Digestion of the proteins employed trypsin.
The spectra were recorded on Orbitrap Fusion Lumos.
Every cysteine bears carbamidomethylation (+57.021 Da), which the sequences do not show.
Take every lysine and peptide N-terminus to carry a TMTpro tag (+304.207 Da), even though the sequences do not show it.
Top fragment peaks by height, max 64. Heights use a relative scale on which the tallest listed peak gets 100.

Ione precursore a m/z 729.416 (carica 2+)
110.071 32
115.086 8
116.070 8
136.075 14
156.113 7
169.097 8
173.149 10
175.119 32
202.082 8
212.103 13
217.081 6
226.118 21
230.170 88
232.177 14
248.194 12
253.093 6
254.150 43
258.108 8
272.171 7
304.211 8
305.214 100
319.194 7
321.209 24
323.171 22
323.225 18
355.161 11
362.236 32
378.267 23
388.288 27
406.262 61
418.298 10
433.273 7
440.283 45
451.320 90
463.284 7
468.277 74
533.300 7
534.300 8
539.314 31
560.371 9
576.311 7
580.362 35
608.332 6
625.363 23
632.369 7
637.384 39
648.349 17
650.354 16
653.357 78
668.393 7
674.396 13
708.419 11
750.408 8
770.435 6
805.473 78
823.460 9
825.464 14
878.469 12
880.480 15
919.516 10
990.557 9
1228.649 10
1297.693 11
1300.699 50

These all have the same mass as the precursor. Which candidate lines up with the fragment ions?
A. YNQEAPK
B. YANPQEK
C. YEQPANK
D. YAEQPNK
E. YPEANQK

Answer: B
The counts of b and y ions that match are 3 for A, 11 for B, 3 for C, 5 for D and 3 for E.

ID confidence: 0.99
Peak annotations:
- 451.320: y1
- 580.362: y2
- 708.419: y3
- 805.473: y4
- 919.516: y5
- 990.557: y6
- 468.277: b1
- 539.314: b2
- 653.357: b3
- 750.408: b4
- 878.469: b5
- 440.283: a1
- 625.363: a3
- 355.161: PQE internal
- 136.075: imm Y
- 305.214: intact tag